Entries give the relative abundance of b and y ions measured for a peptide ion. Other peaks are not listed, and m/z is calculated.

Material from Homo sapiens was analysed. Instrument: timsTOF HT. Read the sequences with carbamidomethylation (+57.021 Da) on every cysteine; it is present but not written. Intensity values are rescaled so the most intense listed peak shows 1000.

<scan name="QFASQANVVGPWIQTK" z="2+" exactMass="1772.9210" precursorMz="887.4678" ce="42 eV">
<mz_array>347.171 376.219 633.299 772.435 829.457 846.410 928.525 945.479 1002.500 1027.594 1141.636 1212.674</mz_array>
<intensity_array>1000 550 579 521 636 564 393 279 279 407 464 407</intensity_array>
<assignment>"b3" "y3" "b6" "y6" "y7" "b8" "y8" "b9" "b10" "y9" "y10" "y11"</assignment>
</scan>

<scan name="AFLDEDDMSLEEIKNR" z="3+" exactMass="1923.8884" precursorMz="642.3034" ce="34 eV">
<mz_array>289.162 332.197 417.257 447.224 494.775 530.341 560.295 576.266 617.808 659.383 675.322 691.293 739.843 788.426 797.357 806.320 853.899 901.510 927.433 988.542 1119.583 1234.610 1349.637 1478.679</mz_array>
<intensity_array>118 126 129 140 280 351 236 148 430 891 337 378 277 1000 507 159 556 403 175 222 145 68 74 126</intensity_array>
<assignment>"y2" "b3" "y3" "b4" "y8++" "y4" "y9++" "b5" "y10++" "y5" "y11++" "b6" "y12++" "y6" "y13++" "b7" "y14++" "y7" "y15++" "y8" "y9" "y10" "y11" "y12"</assignment>
</scan>

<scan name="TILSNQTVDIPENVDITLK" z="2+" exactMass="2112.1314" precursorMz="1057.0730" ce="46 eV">
<mz_array>328.223 361.245 415.255 474.329 529.298 589.356 657.357 688.424 758.404 802.467 857.473 931.509 972.500 1028.562 1085.584 1141.646 1256.673 1355.742 1456.789 1639.817</mz_array>
<intensity_array>942 711 620 380 694 1000 735 372 884 190 273 893 463 909 859 496 281 479 281 521</intensity_array>
<assignment>"b3" "y3" "b4" "y4" "b5" "y5" "b6" "y6" "b7" "y7" "b8" "y8" "b9" "y9" "b10" "y10" "y11" "y12" "y13" "b15"</assignment>
</scan>

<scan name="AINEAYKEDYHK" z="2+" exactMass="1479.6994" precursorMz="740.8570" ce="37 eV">
<mz_array>284.172 299.171 428.214 447.235 499.251 562.262 662.314 819.400 919.452 982.463 1034.479 1053.500 1182.543 1197.542 1296.585</mz_array>
<intensity_array>965 922 362 664 1000 612 405 741 224 259 474 931 828 845 396</intensity_array>
<assignment>"y2" "b3" "b4" "y3" "b5" "y4" "b6" "y6" "b8" "y7" "b9" "y8" "y9" "b10" "y10"</assignment>
</scan>

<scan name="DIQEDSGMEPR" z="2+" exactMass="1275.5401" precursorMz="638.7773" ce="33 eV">
<mz_array>272.172 357.177 401.214 486.219 532.255 589.276 601.246 676.308 688.278 791.335 920.378 1048.436</mz_array>
<intensity_array>255 618 504 186 323 336 173 1000 218 195 368 286</intensity_array>
<assignment>"y2" "b3" "y3" "b4" "y4" "y5" "b5" "y6" "b6" "y7" "y8" "y9"</assignment>
</scan>

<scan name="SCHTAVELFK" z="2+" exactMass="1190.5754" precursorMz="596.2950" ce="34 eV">
<mz_array>294.181 385.129 486.177 536.308 557.214 635.376 656.282 706.413 785.325 807.461 898.409 944.520 1045.477</mz_array>
<intensity_array>760 1000 448 675 208 624 331 520 526 461 526 461 403</intensity_array>
<assignment>"y2" "b3" "b4" "y4" "b5" "y5" "b6" "y6" "b7" "y7" "b8" "y8" "b9"</assignment>
</scan>

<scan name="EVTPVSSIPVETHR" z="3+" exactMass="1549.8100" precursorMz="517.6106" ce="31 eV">
<mz_array>271.638 312.178 330.166 369.698 413.226 426.240 526.287 542.268 562.807 613.319 641.337 661.857 700.351 738.389 813.435 851.473 938.505 1025.537 1124.606</mz_array>
<intensity_array>211 120 230 292 120 89 103 541 230 174 345 280 110 1000 179 158 211 182 50</intensity_array>
<assignment>"y4++" "y2" "b3" "y6++" "y3" "y7++" "b5" "y4" "y10++" "b6" "y5" "y12++" "b7" "y6" "b8" "y7" "y8" "y9" "y10"</assignment>
</scan>

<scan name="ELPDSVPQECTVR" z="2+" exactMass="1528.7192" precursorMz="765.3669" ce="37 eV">
<mz_array>535.266 542.246 641.314 664.308 792.367 889.420 988.488 1075.520 1190.547 1287.600</mz_array>
<intensity_array>291 265 281 245 179 1000 434 388 224 189</intensity_array>
<assignment>"y4" "b5" "b6" "y5" "y6" "y7" "y8" "y9" "y10" "y11"</assignment>
</scan>

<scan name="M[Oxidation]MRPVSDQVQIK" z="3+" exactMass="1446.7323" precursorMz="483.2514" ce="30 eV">
<mz_array>260.197 435.184 507.285 615.382 631.305 651.321 730.409 817.441 833.364 961.423</mz_array>
<intensity_array>564 286 1000 729 271 286 386 250 171 493</intensity_array>
<assignment>"y2" "b3" "y9++" "y5" "b5" "b11++" "y6" "y7" "b7" "b8"</assignment>
</scan>